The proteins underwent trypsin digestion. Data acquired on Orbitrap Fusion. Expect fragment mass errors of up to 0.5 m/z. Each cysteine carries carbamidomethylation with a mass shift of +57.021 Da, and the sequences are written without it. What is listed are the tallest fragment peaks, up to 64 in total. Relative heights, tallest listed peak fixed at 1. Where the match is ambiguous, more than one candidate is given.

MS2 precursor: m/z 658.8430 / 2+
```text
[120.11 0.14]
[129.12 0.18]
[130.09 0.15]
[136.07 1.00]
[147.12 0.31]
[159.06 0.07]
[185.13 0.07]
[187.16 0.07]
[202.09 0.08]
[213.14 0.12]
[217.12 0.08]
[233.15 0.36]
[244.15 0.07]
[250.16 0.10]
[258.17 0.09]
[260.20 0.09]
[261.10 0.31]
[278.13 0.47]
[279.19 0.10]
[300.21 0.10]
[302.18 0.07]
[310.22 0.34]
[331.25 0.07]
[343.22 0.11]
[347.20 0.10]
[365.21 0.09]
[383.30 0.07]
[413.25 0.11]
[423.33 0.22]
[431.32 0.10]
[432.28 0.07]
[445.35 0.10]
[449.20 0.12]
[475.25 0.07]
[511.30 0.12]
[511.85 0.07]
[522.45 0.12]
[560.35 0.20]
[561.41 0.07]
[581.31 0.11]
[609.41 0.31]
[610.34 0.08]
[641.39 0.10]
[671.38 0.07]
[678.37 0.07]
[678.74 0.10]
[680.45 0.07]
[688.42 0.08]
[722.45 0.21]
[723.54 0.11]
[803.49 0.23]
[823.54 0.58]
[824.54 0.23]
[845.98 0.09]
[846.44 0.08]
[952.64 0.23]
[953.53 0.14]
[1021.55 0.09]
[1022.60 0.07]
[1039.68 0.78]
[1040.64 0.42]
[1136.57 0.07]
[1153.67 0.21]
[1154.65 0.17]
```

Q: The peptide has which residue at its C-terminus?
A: Lysine [K].

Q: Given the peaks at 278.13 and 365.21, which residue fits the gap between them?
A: Between the peaks lies a gap of 87.08, matching serine (S), for which the residue mass is 87.03.

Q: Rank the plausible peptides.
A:
#1 YNSETLSVLYK - high, 99%

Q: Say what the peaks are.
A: {"y9": 1039.68, "y7": 823.54, "b2": 278.13, "y9 iso1": 1040.64, "y2": 310.22, "y5": 609.41, "y1": 147.12, "b2-NH3": 261.10, "y8": 952.64, "y7 iso1": 824.54, "y3": 423.33, "y6": 722.45, "y10": 1153.67, "y1-H2O": 129.12, "y10 iso1": 1154.65, "y8 iso1": 953.53, "y4": 522.45, "y6 iso1": 723.54, "b3-H2O": 347.20, "a2": 250.16, "b2-H2O": 260.20, "b3": 365.21, "y5 iso1": 610.34, "a6": 680.45, "y10-NH3": 1136.57}

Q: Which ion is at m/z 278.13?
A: The peak at m/z 278.13 is assigned to b2, which represents the first 2 residues (YN), charge 1+.

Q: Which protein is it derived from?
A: UvrABC system protein A (uvrA, A9A4M2), residues 768 to 778.